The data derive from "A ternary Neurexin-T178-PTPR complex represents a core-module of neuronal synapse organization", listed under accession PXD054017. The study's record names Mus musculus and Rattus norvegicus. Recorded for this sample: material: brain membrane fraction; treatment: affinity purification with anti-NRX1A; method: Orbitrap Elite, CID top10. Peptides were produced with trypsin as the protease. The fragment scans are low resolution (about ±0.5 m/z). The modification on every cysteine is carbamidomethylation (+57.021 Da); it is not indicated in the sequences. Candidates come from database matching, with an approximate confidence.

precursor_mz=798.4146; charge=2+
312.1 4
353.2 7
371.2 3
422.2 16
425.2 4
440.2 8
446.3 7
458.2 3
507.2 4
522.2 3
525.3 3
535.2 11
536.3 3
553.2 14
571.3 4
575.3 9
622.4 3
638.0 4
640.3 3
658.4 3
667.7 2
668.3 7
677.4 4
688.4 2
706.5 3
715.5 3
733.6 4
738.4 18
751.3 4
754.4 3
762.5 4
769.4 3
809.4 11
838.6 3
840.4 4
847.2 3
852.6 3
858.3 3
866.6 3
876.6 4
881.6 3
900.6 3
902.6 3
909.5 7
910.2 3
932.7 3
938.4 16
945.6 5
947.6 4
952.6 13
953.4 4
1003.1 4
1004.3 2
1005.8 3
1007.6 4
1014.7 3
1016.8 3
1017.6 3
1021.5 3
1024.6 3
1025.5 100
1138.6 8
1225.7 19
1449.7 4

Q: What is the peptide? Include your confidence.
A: ELQSISEAYESLVK
Chance of being right: 99%
Also possible: none

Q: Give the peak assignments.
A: y4 (446.3); y5 (575.3); y6 (738.4); y7 (809.4); y8 (938.4); y9 (1025.5); y10 (1138.6); y11 (1225.7); y12++ (677.4); b3 (371.2); b4 (458.2); b5 (571.3); b6 (658.4); b8 (858.3); b9 (1021.5); y9-H2O (1007.6); b3-H2O (353.2); b4-H2O (440.2); b5-H2O (553.2); b6-H2O (640.3); b7-H2O (769.4); b8-H2O (840.4)

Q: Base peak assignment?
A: The annotation at m/z 1025.5 is y9, which stands for the last 9 residues (SEAYESLVK), charge 1+.

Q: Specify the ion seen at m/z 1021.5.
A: m/z 1021.5 corresponds to b9, i.e. the first 9 residues (ELQSISEAY), charge 1+.